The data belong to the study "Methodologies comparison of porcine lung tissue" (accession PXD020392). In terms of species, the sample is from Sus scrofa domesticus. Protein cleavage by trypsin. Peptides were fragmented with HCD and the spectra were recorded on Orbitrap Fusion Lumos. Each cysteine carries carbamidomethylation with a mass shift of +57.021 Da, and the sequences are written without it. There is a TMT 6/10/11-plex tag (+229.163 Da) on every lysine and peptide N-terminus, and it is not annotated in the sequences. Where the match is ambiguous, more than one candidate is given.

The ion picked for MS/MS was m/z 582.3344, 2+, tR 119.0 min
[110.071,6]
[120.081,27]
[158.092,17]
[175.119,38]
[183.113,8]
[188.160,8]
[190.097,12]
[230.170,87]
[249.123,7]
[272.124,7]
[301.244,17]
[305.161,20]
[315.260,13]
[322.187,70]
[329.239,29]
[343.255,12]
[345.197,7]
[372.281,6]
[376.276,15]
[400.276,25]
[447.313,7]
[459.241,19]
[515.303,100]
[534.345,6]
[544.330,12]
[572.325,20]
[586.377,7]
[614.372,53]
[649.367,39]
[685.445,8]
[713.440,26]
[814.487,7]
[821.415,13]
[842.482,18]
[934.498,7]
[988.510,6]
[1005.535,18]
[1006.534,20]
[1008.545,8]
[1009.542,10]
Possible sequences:
#1 LGDVVEFR (almost certain, 99%)
Modified residues: only the fixed ones
Mass error: -0.6 ppm
Share of listed intensity explained: 71%
Bond coverage: 7 of 7
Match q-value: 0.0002
Observed mass: 1162.654 Da
Order taken from the database: none
Fragment assignments:
[110.071,6] [?]
[120.081,27] [F immonium]
[158.092,17] [y1-NH3]
[175.119,38] [y1]
[183.113,8] [?]
[188.160,8] [?]
[190.097,12] [?]
[230.170,87] [cleaved tag]
[249.123,7] [?]
[272.124,7] [GDV internal]
[301.244,17] [?]
[305.161,20] [y2-NH3]
[315.260,13] [a1]
[322.187,70] [y2]
[329.239,29] [?]
[343.255,12] [b1]
[345.197,7] [?]
[372.281,6] [a2]
[376.276,15] [?]
[400.276,25] [b2]
[447.313,7] [?]
[459.241,19] [?]
[515.303,100] [b3]
[534.345,6] [?]
[544.330,12] [?]
[572.325,20] [?]
[586.377,7] [a4]
[614.372,53] [b4]
[649.367,39] [y5]
[685.445,8] [a5]
[713.440,26] [b5]
[814.487,7] [a6]
[821.415,13] [y7]
[842.482,18] [b6]
[934.498,7] [?]
[988.510,6] [?]
[1005.535,18] [?]
[1006.534,20] [?]
[1008.545,8] [?]
[1009.542,10] [?]